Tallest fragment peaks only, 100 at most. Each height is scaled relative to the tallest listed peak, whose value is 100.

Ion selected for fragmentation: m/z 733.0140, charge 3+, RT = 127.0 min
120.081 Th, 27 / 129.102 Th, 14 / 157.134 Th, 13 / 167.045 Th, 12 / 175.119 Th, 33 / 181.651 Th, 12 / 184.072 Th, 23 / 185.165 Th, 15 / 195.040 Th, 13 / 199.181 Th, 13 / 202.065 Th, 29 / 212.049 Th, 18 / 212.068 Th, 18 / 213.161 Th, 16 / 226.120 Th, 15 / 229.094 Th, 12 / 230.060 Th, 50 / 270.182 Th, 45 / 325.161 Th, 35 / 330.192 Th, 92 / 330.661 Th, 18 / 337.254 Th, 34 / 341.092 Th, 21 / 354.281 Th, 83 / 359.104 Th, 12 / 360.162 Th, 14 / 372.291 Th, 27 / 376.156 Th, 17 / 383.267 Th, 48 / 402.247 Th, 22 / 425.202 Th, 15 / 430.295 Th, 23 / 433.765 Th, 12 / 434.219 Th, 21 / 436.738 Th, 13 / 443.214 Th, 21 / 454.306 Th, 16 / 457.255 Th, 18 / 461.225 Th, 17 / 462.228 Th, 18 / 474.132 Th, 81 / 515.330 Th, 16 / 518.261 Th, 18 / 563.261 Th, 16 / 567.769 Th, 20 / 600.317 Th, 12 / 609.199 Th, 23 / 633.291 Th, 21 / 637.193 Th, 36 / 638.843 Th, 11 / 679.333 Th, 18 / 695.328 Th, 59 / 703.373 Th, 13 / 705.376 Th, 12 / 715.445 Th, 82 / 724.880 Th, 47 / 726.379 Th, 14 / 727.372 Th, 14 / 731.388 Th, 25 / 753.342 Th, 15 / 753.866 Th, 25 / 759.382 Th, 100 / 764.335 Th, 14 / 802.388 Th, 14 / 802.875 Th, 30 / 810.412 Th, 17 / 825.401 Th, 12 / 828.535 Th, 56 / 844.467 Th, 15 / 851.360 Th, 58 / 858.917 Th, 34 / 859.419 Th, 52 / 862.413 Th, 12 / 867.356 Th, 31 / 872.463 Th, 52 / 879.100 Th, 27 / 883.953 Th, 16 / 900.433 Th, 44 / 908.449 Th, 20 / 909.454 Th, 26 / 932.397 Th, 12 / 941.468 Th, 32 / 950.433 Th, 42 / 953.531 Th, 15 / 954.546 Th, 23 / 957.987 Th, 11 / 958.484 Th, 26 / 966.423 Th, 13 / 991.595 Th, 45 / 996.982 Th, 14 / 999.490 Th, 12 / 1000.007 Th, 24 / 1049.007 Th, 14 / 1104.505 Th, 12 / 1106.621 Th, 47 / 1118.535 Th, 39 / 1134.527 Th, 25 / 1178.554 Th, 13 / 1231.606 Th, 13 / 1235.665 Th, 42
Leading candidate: FRDGSPVIM[+15.9949]DLVSMDNADAK, 0.98
Formula: C92H149N25O33S2; Explained intensity: 19%; Bond coverage: 11 of 19; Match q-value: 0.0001; Protein match: Cell division protein SepF (sepF, P9WGJ5); Position in protein: 148-167; Organism: Mycobacterium tuberculosis; Neutral mass: 2196.020 Da
Peak assignments: 518.261 y5, 633.291 y6, 764.335 y7, 851.360 y8, 950.433 y9, 1178.554 y11, 563.261 b5, 330.661 b6^2+, 759.382 b7, 872.463 b8, 436.738 b8^2+, 1134.527 b10, 567.769 b10^2+, 129.102 y1-H2O, 731.388 a7, 844.467 a8, 120.081 imm. F

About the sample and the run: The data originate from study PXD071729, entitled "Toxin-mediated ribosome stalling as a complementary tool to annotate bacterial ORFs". The sample comes from Mycobacterium tuberculosis H37Rv. The protein sample was treated with trypsin for digestion. These spectra were measured on Orbitrap Eclipse.